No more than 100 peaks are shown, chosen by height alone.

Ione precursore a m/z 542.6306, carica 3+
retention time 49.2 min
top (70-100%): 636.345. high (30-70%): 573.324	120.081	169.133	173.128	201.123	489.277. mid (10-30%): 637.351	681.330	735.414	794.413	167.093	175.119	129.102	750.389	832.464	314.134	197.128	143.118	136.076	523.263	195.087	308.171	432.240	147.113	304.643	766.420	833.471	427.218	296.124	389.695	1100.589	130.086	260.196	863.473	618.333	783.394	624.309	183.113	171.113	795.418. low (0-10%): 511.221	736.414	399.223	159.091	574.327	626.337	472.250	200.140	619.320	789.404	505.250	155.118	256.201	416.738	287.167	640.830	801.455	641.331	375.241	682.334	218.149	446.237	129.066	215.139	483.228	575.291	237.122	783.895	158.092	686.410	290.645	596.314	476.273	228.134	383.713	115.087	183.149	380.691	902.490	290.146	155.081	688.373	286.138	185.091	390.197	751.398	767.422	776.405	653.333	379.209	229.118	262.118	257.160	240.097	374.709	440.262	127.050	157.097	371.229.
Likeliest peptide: GGTTH(+57.02)LGLPVFNTVR
Estimated probability: 0.50
Could also be: (+57.02)-GGTTHLGLPVFNTVR 0.25
The site of the modification is ambiguous.
Fragment annotation (top candidate):
ion	m/z
y5	636.35
Imm-F	120.08
y4	489.28
y5+i	637.35
b7	681.33
y6	735.41
b8	794.41
y1	175.12
y7	832.46
a8	766.42
y7+i	833.47
y5-18	618.33
b6	624.31
b8+i	795.42
b5	511.22
y6+i	736.41
y4-17	472.25
y5-17	619.32
y7(2+)	416.74
b7+i	682.33
b9(2+)	446.24
a5	483.23
y1-17	158.09
a6	596.31
a8+i	767.42
b8-18	776.41
a7	653.33
y2-17	257.16

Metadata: The sample comes from Escherichia coli. enzyme=trypsin. Instrument and fragmentation method: Q Exactive, HCD.